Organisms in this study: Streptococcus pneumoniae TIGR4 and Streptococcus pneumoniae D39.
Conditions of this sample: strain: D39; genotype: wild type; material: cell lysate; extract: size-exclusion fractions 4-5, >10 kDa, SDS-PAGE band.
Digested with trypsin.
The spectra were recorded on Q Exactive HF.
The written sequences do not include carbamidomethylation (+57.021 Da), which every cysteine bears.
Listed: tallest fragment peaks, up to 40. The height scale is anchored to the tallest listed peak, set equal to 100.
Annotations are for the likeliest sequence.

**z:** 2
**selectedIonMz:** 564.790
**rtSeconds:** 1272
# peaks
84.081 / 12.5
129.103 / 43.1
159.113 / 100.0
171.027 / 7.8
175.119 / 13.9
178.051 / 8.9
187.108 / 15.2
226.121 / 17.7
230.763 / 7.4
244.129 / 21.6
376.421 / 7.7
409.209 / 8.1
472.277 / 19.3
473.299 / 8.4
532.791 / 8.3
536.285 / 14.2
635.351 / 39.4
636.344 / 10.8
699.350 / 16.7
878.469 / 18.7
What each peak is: immonium K-NH3 at 84.081; a2 at 159.113; y1 at 175.119; b2 at 187.108; DK internal at 244.129; precursor-CH4SO^2 at 532.791; y4 at 536.285; y5-CH4SO at 635.351; y5 at 699.350; y7-CH4SO at 878.469
Shortlist:
- SVDKYM(ox)TIR 99%
Molecular formula: C48H81N13O16S
Intensity explained: 65%
Bond coverage: 4 of 8
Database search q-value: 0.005
Protein match: Isoleucine--tRNA ligase (ileS, Q04JB0)
Protein's organism: Streptococcus pneumoniae
Precursor neutral mass: 1127.565 Da